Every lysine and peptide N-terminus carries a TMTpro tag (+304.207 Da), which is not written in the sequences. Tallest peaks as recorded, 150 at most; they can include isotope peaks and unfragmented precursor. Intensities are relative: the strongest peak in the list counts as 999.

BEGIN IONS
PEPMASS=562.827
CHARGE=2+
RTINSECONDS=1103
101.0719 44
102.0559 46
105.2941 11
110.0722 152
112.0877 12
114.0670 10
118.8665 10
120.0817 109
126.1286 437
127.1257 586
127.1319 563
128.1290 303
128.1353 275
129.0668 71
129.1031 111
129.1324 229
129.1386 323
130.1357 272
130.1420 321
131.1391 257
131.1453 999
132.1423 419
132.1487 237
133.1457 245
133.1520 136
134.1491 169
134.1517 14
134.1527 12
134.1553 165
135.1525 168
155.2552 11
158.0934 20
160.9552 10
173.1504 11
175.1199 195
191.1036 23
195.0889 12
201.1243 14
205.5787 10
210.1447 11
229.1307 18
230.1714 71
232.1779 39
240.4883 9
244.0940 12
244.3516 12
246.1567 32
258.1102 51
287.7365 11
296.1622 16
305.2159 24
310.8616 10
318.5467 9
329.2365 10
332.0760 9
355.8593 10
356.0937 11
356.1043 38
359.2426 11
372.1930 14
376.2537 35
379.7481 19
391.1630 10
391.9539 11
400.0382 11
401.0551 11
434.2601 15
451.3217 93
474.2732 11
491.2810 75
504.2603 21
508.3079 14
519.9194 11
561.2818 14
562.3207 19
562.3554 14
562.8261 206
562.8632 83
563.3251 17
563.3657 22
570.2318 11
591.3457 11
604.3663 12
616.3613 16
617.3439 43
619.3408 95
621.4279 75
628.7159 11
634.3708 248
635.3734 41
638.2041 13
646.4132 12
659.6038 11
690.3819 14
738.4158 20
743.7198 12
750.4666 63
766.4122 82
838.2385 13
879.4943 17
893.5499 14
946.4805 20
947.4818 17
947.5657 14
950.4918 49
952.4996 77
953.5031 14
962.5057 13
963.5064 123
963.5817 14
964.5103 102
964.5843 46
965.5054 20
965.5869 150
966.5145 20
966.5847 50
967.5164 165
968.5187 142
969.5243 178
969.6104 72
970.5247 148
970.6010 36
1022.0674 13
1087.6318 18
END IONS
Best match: ADQFIAR
Conf.: 0.98
PTMs: only the fixed ones
Monoisotopic mass: 1123.6310 Da
Explained intensity: 71%
Bonds covered: 6 of 6
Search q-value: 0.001
Protein: E3 ubiquitin-protein ligase RNF213 (Rnf213, E9Q555)
Observed mass: 1123.639 Da
Residues whose order the peaks leave open: none
Fragment ions: 131.15 reporter ion, 127.13 reporter ion, 127.13 reporter ion, 126.13 reporter ion, 132.14 reporter ion, 129.14 reporter ion, 130.14 reporter ion, 128.13 reporter ion, 128.14 reporter ion, 130.14 reporter ion, 131.14 reporter ion, 634.37 y5, 133.15 reporter ion, 132.15 reporter ion, 129.13 reporter ion, 562.83 precursor²⁺, 175.12 y1, 134.15 reporter ion, 135.15 reporter ion, 134.16 reporter ion, 133.15 reporter ion, 120.08 imm. F, 619.34 b3, 766.41 b4, 491.28 b2, 101.07 imm. Q, 617.34 y5-NH3, 635.37 y5 13C, 376.25 b1, 246.16 y2, 305.22 whole tag, 158.09 y1-NH3, 738.42 a4, 229.13 y2-NH3, 879.49 b5, 563.33 precursor²⁺ 13C, 134.15 reporter ion, 134.15 reporter ion, 112.09 imm. R-NH3, 591.35 a3, 359.24 y3, 391.16 int DQF

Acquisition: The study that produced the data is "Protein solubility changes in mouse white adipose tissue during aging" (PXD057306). Sample: Mus musculus. The peptides result from digestion with trypsin. Fragmentation was carried out by HCD, with Q Exactive HF as the instrument.